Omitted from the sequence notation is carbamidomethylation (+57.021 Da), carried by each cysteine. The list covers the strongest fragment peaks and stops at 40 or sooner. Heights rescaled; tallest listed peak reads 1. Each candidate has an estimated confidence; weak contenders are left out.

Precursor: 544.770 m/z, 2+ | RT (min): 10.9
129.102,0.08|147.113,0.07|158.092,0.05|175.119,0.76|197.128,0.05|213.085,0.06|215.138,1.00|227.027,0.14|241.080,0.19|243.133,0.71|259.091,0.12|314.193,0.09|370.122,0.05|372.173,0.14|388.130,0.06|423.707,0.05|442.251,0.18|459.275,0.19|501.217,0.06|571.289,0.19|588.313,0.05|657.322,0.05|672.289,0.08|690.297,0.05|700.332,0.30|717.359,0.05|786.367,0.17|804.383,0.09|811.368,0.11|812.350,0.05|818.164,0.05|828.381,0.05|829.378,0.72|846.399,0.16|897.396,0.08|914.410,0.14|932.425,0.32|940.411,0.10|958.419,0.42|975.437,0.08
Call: ELEEERAGR (moderate); alternatively LEEEERAGR (very low)
The peaks leave doubt about the order of one residue pair.
Precursor neutral mass: 1087.525 Da
Matched peaks, assuming the first: a2 = 215.138, y1 = 175.119, y7-NH3 = 829.378, b2 = 243.133, y6-NH3 = 700.332, y4 = 459.275, internal EE-H2O = 241.080, y5-NH3 = 571.289, y4-NH3 = 442.251, b6 = 786.367, y7 = 846.399, b8 = 914.410, b3 = 372.173, internal EE = 259.091, b8-NH3 = 897.396, b4 = 501.217, internal EEE = 388.130, y7++ = 423.707, y7-H2O = 828.381, y5 = 588.313, y1-NH3 = 158.092, internal EEE-H2O = 370.122, y6 = 717.359

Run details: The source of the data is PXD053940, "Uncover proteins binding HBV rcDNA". The biological source of the sample is Homo sapiens. Biotinylated HBV rcDNA on streptavidin magnetic beads incubated 5 min with HepG2-NTCP-K7 extract; washed, proteins eluted in 8 M urea, digested; LC-MS/MS on Orbitrap Exploris 480. Experimental condition: strain: HepG2-NTCP-K7; material: cell extract; time: 5 min; extract: streptavidin bead pull-down, urea elution. Enzyme used for proteolysis: trypsin. The mass spectrometer used was Orbitrap Exploris 480, with HCD as the fragmentation method.